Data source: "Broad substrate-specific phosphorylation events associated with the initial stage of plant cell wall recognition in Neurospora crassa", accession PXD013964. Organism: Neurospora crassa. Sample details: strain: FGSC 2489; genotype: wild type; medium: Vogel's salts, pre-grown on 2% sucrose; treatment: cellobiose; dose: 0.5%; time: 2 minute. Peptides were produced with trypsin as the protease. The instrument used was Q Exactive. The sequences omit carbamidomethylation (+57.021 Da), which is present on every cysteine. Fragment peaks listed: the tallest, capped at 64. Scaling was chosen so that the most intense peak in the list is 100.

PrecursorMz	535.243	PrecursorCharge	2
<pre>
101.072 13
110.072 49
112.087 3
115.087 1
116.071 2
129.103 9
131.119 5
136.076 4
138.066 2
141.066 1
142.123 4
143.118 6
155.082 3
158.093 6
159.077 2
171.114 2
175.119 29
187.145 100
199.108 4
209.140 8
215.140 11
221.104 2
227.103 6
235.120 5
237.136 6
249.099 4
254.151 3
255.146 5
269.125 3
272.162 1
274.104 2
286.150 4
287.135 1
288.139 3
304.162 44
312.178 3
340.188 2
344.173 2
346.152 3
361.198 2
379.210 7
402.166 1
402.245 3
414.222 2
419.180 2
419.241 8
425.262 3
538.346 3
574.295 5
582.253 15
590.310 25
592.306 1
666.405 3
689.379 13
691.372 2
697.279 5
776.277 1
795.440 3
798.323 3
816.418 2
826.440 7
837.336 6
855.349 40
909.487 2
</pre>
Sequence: TLGTDYDER (confident, 99%)
Modifications: none; Molecular formula: C44H68N12O19; Calculated monoisotopic mass: 1068.4724 Da; Intensity explained: 55%; Bond coverage: 6 of 8; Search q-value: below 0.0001; Source protein: Prohibitin (NCU03310, Q7SEN4); Order not shown by the fragments: T1-L2, Y6-D7
Fragment annotation: 175.119 -> y1, 304.162 -> y2, 582.253 -> y4, 697.279 -> y5, 798.323 -> y6, 855.349 -> y7, 215.140 -> b2, 272.162 -> b3, 158.093 -> y1-NH3, 286.150 -> y2-H2O, 287.135 -> y2-NH3, 402.166 -> y3-NH3, 837.336 -> y7-H2O, 254.151 -> b3-H2O, 187.145 -> a2, 141.066 -> internal GT-H2O, 143.118 -> internal LG-CO, 159.077 -> internal GT, 171.114 -> internal LG, 274.104 -> internal GTD, 112.087 -> imm. R-NH3, 136.076 -> imm. Y